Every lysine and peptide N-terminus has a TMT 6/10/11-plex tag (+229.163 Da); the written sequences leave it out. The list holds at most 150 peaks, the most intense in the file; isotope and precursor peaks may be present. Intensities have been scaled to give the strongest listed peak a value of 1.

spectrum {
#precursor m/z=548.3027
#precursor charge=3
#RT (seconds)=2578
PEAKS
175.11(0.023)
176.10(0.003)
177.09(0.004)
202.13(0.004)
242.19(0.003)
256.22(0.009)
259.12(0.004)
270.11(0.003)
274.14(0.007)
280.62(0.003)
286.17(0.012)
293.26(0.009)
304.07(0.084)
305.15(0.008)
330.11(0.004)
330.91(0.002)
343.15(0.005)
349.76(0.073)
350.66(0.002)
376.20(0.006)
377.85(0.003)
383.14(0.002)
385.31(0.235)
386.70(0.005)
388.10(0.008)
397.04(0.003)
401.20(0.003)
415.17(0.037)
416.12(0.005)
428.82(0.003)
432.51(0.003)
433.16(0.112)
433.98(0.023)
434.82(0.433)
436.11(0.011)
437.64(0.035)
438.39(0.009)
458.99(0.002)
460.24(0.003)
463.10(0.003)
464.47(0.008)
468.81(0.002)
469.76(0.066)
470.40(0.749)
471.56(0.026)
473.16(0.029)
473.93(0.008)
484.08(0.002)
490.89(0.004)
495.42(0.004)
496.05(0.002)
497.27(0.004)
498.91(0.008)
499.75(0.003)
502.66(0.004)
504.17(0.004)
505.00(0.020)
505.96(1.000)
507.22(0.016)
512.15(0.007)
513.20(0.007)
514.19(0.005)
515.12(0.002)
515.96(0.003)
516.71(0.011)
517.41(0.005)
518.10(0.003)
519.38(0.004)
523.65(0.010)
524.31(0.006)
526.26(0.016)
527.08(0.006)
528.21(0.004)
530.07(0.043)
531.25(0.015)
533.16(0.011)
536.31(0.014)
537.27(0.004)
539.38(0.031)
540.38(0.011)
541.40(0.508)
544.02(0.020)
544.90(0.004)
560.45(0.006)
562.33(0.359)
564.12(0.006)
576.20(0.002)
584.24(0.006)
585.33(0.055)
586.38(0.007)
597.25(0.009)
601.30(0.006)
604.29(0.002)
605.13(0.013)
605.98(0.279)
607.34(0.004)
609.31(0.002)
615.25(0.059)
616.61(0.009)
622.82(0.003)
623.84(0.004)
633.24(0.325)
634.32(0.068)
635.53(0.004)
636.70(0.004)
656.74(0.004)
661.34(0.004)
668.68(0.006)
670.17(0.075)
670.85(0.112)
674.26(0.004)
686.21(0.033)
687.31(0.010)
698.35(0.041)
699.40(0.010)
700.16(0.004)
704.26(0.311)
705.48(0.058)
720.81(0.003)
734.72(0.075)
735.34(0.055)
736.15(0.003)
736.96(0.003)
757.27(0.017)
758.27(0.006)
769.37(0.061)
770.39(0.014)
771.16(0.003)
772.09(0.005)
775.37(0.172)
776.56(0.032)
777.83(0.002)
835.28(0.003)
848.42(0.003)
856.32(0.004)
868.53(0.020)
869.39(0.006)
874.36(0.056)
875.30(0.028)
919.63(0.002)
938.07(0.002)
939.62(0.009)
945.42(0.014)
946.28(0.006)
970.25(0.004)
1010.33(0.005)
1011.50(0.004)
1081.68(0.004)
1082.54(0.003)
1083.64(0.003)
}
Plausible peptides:
1. AAAAAIAVAAAEEER, very high, 99%
Molecular formula: C67[13C]4H120N19[15N]O24; Calculated monoisotopic mass: 1641.8889 Da; Precursor error: -1.6 ppm; Observed mass: 1641.886 Da
Fragment assignments:
175.11 y1+
304.07 y2+
385.31 b7++
433.16 y3+
433.98 y3+ isotope
434.82 b8++
437.64 y8++
470.40 b9++
473.16 y9++
505.96 b10++
541.40 b11++
562.33 y4+
585.33 b5+
586.38 b5+ isotope
605.98 b12++
615.25 y5-H2O+
633.24 y5+
634.32 y5+ isotope
670.85 b13++
686.21 y6-H2O+
687.31 y6-H2O+ isotope
698.35 b6+
699.40 b6+ isotope
704.26 y6+
769.37 b7+
770.39 b7+ isotope
775.37 y7+
776.56 y7+ isotope
874.36 y8+
875.30 y8+ isotope

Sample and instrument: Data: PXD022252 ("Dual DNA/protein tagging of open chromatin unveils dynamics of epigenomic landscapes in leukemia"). The material is from Homo sapiens. Recorded for this sample: material: nuclear lysate; extract: streptavidin enrichment of biotin-tagged chromatin proteins. For digestion, trypsin was used. MS2 spectra: CID, acquired on LTQ Orbitrap. Fragment masses are of low resolution, good to about 0.5 m/z.